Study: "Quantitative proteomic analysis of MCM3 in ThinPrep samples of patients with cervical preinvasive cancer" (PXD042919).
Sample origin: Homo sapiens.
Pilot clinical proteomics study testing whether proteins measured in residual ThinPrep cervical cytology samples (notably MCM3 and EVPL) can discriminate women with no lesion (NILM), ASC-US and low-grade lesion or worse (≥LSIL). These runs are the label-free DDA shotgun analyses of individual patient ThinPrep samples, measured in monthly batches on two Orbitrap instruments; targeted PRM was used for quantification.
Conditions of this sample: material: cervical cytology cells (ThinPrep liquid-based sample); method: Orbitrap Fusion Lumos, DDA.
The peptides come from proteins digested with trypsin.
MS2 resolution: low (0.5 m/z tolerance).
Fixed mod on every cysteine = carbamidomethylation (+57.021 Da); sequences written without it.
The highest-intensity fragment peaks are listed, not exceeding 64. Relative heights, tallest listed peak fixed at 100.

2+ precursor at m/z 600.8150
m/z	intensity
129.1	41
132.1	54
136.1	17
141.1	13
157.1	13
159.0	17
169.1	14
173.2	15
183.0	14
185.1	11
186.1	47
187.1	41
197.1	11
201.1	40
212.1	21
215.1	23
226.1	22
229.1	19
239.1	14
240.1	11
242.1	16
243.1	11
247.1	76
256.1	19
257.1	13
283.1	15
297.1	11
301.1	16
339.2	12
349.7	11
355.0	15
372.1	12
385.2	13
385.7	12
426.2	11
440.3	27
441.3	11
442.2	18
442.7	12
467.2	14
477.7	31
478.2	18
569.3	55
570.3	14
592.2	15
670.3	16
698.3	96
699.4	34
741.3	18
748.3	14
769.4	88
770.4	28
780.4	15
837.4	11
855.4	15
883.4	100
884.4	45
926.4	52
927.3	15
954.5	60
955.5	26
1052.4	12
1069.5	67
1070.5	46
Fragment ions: y1 +L at 132.1, y2 +D at 247.1, b2 +VR at 256.1, b4 +AL at 440.3, b5 +E at 569.3, b6 +E at 698.3, b7 +A at 769.4, b8 +N at 883.4, b9 +A at 954.5, b10 +D at 1069.5, y2-H2O at 229.1, b2-NH3 at 239.1, b10-NH3 at 1052.4, a6 at 670.3, a8 at 855.4, b4 M+1 at 441.3, b5 M+1 at 570.3, b6 M+1 at 699.4, b7 M+1 at 770.4, b8 M+1 at 884.4, b9 M+1 at 955.5, b10 M+1 at 1070.5
Best hit: VRALEEANADL
Confidence: very strong, 99%
Other candidates: none found
PTMs: none | Mass error: +0.7 ppm | Explained intensity: 55% | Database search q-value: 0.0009 | Measured neutral mass: 1199.615 Da | Peptide ends: one end was not made by the enzyme